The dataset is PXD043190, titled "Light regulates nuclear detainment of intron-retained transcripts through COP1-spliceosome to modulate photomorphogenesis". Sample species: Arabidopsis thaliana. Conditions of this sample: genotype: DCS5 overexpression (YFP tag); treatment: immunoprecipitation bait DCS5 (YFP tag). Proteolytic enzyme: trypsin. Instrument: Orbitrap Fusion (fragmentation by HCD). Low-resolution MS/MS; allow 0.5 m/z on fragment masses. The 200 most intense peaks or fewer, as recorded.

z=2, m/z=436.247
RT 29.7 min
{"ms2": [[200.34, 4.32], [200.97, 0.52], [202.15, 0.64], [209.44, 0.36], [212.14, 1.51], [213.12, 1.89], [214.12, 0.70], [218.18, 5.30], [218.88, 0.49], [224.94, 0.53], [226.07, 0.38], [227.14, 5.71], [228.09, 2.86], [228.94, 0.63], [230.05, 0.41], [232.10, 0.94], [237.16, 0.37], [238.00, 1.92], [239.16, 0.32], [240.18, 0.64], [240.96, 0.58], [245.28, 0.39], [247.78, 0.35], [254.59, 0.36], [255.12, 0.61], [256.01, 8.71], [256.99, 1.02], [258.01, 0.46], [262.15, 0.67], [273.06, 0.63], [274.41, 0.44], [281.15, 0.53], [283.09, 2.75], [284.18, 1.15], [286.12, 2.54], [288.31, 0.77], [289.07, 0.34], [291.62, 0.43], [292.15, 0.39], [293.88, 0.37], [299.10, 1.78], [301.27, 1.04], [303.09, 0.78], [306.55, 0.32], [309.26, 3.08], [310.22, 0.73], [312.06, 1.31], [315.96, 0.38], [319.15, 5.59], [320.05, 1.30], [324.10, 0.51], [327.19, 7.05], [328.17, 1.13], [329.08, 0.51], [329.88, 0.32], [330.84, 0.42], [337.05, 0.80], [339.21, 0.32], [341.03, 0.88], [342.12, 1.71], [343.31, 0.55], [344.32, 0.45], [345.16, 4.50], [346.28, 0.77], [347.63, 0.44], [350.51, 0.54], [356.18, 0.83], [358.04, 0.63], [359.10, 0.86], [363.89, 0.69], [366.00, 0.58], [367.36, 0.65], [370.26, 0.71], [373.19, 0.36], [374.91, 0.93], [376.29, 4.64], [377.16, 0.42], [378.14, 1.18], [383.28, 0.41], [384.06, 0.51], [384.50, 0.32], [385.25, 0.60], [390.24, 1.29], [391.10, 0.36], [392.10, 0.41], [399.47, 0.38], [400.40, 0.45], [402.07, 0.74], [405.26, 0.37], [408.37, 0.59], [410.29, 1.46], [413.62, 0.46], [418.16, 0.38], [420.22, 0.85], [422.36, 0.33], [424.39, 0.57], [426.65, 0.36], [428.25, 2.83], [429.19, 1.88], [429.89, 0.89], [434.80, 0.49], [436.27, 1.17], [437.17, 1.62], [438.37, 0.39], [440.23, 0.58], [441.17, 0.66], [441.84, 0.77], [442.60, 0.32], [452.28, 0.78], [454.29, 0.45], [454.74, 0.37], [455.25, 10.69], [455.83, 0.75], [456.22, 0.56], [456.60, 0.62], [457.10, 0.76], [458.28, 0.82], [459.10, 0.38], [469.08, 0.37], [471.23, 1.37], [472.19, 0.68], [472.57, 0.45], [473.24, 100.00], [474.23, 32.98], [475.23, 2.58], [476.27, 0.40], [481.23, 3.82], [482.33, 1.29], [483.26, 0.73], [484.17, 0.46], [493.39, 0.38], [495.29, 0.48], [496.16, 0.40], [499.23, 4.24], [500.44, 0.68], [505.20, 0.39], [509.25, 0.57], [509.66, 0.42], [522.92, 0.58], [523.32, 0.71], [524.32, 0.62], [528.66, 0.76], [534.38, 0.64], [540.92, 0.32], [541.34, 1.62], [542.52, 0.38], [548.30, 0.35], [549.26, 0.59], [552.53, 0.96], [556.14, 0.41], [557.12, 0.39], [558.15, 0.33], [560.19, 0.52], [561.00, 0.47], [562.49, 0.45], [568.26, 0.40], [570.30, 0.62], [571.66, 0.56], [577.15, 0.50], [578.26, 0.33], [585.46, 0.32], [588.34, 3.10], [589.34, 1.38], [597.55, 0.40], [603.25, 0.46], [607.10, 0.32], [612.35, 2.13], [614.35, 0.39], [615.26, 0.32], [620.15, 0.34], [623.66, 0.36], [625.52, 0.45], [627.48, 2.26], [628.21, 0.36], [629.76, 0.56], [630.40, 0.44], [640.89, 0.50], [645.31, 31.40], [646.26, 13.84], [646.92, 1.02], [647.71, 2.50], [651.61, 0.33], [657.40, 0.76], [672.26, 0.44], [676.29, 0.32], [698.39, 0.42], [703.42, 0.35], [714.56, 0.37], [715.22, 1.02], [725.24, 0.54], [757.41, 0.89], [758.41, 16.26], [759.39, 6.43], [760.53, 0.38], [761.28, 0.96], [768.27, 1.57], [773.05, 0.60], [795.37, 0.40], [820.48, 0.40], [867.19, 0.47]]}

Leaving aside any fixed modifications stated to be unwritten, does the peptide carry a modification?
Negative.

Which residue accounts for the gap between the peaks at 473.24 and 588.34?
Gap of 115.10 observed, consistent with residue mass 115.03 for aspartate (D).

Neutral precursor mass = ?
870.479 Da. Working: subtract the proton mass 1.00728 from the m/z, then multiply by 2.

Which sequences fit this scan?
LLGDPGTAK
Probability correct: 99%

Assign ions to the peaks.
y(2) (218.18) | y(3) (319.15) | y(4) (376.29) | y(5) (473.24) | y(6) (588.34) | y(7) (645.31) | y(8) (758.41) | b(2) (227.14) | y(5)-H2O (455.25) | a(3) (256.01) | y(4) M+1 (377.16) | y(5) M+1 (474.23) | y(6) M+1 (589.34) | y(7) M+1 (646.26) | y(8) M+1 (759.39)

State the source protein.
DNA replication licensing factor MCM2 (MCM2, Q9LPD9), residues 547 to 555 (other genes whose proteins hold it: 2).

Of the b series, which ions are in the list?
b2.